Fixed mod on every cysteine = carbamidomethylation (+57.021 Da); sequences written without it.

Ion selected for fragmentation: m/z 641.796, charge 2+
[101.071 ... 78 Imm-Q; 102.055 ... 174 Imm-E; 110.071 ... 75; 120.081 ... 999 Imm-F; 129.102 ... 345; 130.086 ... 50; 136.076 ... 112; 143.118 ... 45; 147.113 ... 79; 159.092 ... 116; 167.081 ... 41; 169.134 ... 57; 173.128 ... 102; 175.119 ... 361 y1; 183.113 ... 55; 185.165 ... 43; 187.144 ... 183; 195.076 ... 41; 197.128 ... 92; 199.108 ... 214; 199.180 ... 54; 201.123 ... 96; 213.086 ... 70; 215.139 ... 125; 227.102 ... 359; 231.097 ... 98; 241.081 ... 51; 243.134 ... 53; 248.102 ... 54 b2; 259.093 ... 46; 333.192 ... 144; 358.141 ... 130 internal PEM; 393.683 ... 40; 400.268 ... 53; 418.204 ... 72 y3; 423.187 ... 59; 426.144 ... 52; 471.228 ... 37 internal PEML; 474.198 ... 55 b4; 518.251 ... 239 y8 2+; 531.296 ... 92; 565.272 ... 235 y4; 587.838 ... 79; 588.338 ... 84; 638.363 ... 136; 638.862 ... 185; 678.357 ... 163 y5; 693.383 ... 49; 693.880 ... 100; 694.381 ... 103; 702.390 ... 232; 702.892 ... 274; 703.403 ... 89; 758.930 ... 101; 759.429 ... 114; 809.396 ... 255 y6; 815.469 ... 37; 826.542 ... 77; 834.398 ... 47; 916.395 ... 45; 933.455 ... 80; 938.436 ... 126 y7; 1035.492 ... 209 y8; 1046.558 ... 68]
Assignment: (+43.01)-GFPEMLFQDR (85%)
Modifications: carbamylation on the N-terminus
Elemental formula: C57H83N15O17S
Share of listed intensity explained: 39%
Backbone bonds with an ion: 7 of 9
Protein: Lysozyme (NEMVEDRAFT_v1g242983, A7S5E7)
Protein positions: 65-74
Neutral mass: 1281.577 Da

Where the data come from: The material is from Nematostella vectensis. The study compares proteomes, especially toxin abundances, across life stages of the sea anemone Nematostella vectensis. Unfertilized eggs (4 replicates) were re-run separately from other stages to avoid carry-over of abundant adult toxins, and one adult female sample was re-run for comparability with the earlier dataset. Protease: trypsin. The peptide ions were fragmented by HCD; the mass spectrometer was Q Exactive.